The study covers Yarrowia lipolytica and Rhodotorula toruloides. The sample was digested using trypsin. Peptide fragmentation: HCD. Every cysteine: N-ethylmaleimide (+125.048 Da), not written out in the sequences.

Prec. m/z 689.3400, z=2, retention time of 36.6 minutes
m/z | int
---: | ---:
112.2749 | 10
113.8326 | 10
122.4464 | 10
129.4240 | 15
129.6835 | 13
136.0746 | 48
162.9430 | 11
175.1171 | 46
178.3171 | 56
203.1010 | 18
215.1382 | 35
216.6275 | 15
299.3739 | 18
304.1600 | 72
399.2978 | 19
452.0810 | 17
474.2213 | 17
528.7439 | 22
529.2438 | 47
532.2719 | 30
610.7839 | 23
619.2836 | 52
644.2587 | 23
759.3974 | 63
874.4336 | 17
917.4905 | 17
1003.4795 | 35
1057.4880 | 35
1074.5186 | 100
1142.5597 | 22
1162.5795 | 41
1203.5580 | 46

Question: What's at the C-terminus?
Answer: Arginine, R.

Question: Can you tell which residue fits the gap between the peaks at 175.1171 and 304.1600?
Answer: That is a gap of 129.0429, so it matches glutamate (E) (residue mass 129.0426).

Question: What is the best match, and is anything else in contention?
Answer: AFREDLNVEER, probability 0.99

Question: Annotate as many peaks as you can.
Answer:
m/z 1074.5186: b9
m/z 304.1600: y2
m/z 759.3974: y6
m/z 619.2836: b5
m/z 529.2438: b9-NH3++
m/z 175.1171: y1
m/z 1203.5580: b10
m/z 1003.4795: y8
m/z 1057.4880: b9-NH3
m/z 532.2719: y4
m/z 874.4336: y7

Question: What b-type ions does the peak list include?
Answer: b5, b9 and b10.